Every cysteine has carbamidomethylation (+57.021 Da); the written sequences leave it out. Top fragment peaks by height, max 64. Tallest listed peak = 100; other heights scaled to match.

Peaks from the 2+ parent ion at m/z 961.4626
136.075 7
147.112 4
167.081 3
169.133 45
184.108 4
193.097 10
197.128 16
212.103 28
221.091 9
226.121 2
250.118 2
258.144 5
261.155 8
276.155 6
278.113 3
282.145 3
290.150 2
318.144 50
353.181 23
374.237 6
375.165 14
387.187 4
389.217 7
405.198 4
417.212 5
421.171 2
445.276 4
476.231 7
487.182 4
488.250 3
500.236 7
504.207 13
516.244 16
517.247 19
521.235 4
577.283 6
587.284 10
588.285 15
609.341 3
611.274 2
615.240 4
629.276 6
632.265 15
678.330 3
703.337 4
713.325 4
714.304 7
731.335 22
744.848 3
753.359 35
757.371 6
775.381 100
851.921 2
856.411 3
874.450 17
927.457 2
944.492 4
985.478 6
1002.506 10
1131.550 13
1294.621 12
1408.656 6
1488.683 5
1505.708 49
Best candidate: GYPVPNYEQVPTTAEEK, 99%
PTMs: none | Chemical formula: C86H128N20O30 | Cleavages seen: 15 of 16 | Source protein: Isocitrate dehydrogenase (NADP(+)) (PANT1444_LOCUS1262, A0A7S0H6H7) | Protein positions: 128-144 | Taxon: Phaeocystis antarctica
Ion assignments: y1 +K (147.112), y2 +E (276.155), y3 +E (405.198), y4 +A (476.231), y5 +T (577.283), y6 +T (678.330), y7 +P (775.381), y8 +V (874.450), y9 +Q (1002.506), y10 +E (1131.550), y11 +Y (1294.621), y12 +N (1408.656), y13 +P (1505.708), y13++ (753.359), b2 +GY (221.091), b3 +P (318.144), b4 +V (417.212), y2-H2O (258.144), y3-H2O (387.187), y7-H2O (757.371), y9-NH3 (985.478), y13-NH3 (1488.683), y13-NH3++ (744.848), a2 (193.097), a3 (290.150), a4 (389.217), int PV-CO (169.133), int PN-CO (184.108), int PV (197.128), int PN (212.103), int NY-CO (250.118), int NY (278.113), int PNY (375.165), int YEQ (421.171), int PTTAE (500.236), int PNYE (504.207), int PTTAEE (629.276), int PNYEQ (632.265), int PNYEQV (731.335), immonium Y (136.075)

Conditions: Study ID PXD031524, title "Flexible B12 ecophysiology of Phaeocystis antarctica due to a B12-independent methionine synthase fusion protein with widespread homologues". The material is from Phaeocystis antarctica. Protein cleavage by trypsin. Acquired on Q Exactive.